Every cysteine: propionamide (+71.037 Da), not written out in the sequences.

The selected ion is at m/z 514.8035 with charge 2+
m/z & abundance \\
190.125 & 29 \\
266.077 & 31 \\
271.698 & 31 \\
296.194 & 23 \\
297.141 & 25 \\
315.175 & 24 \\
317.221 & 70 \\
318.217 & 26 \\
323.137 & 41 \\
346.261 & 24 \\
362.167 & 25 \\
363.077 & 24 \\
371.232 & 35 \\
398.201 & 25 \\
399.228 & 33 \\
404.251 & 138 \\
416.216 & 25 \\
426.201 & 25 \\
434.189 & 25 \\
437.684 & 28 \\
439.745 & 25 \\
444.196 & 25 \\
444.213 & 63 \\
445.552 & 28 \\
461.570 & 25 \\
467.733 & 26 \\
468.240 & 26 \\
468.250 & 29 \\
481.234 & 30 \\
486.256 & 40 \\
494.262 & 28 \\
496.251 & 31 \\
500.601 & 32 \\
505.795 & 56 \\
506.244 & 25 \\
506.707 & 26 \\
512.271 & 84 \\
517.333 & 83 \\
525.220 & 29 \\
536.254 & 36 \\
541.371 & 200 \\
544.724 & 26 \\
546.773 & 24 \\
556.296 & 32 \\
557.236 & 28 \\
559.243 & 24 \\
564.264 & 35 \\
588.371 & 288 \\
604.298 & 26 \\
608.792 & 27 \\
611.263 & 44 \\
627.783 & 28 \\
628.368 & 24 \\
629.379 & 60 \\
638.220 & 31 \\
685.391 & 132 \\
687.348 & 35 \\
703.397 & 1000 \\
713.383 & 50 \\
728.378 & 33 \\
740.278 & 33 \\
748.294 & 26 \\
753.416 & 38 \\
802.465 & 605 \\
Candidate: [+27.9949]-VVVDALSGLK (85%)
Molecular formula: C46H81N11O15
Monoisotopic mass: 1027.5914 Da
Precursor error: +1.1 ppm
Intensity explained: 59%
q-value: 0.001
Observed mass: 1027.592 Da
Assigned peaks:
- y3, 317.221
- y4, 404.251
- y5, 517.333
- y6, 588.371
- y7, 703.397
- y8, 802.465
- b5, 512.271
- y7-H2O, 685.391
- b5-H2O, 494.262
- p-H2O^2+, 505.795
- int LSGL, 371.232

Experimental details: The sample was prepared from Homo sapiens. Sample conditions: material: cerebral cortex; clinical group: chronic traumatic encephalopathy; extract: sarkosyl-insoluble fraction. The protease here was trypsin. The peptides were measured on timsTOF Pro.